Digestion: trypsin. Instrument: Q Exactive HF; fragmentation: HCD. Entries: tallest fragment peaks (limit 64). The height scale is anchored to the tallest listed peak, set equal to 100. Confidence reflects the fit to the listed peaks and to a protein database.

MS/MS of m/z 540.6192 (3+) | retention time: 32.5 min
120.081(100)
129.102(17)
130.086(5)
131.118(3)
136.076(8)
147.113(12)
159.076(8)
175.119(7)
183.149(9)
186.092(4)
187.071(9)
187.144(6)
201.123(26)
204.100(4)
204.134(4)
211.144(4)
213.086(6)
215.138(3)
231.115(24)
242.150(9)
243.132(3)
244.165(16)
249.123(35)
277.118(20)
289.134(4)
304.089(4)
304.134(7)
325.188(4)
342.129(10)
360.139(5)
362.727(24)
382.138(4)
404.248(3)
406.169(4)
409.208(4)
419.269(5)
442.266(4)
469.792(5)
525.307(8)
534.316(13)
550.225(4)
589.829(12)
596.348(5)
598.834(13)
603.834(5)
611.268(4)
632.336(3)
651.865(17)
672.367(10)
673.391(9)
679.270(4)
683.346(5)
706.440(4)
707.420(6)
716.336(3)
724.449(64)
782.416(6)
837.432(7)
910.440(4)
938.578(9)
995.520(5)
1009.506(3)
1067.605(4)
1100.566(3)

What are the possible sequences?
EFFEETLPNRLPK
How sure: 0.99

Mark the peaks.
120.08 is imm. F, 724.45 is y6, 249.12 is a2, 362.73 is y6(2+), 277.12 is b2, 129.10 is y1-H2O, 244.17 is y2, 534.32 is y9(2+), 598.83 is y10(2+), 147.11 is y1, 589.83 is y10-H2O(2+), 672.37 is y11(2+), 342.13 is int EET-H2O, 938.58 is y8, 183.15 is int LP-CO, 525.31 is y9-H2O(2+), 707.42 is y6-NH3, 187.14 is int TL-CO, 130.09 is y1-NH3, 419.27 is y7(2+), 469.79 is y8(2+), 360.14 is int EET, 211.14 is int LP, 325.19 is int LPN, 215.14 is int TL

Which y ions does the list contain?
y1, y2, y6, y7, y8, y9, y10 and y11.

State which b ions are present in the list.
b2.

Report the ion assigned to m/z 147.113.
The ion y1 accounts for m/z 147.113: the last residue (K), charge 1+.

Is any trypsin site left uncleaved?
1 missed, following R10.